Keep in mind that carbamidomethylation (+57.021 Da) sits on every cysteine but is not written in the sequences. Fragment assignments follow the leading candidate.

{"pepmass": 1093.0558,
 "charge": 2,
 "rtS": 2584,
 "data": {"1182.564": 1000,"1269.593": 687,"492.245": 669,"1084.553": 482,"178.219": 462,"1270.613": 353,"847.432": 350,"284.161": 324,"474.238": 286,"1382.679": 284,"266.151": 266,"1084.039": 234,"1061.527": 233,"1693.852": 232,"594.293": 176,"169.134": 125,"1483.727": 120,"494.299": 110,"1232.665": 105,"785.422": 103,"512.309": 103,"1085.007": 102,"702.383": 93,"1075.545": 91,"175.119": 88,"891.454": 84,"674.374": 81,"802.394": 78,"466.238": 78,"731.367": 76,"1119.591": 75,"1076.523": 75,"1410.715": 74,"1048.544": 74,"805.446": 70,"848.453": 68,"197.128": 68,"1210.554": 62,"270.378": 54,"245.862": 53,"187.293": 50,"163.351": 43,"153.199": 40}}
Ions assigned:
  175.119 y1
  466.238 y4
  594.293 y5
  731.367 y6
  802.394 y7
  1182.564 y11
  1269.593 y12
  1382.679 y13
  1483.727 y14
  1693.852 y16
  847.432 y16++
  492.245 b5
  702.383 b7
  474.238 b5-H2O
  785.422 b8-H2O
  1084.039 precursor-H2O++
  1084.553 precursor-NH3++
  169.134 internal PV-CO
  197.128 internal PV
  266.151 internal PVS-H2O
  284.161 internal PVS
  494.299 internal PVSPL
  512.309 internal PLTLS
  1270.613 y12 isotope
Match: [Gln->pyro-Glu]-QPPVSPLTLSPGPEAHQGFSR (99%)
Modifications: cyclisation to pyroglutamate on the N-terminus; Mass error: +0.3 ppm; Matched intensity: 77%; Bonds covered: 10 of 20

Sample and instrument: Recorded for this sample: run type: standard; material: synthetic tryptic peptide pool. Tandem mass spectra were obtained on Orbitrap Fusion ETD by means of HCD fragmentation. Origin: chemical peptide synthesis.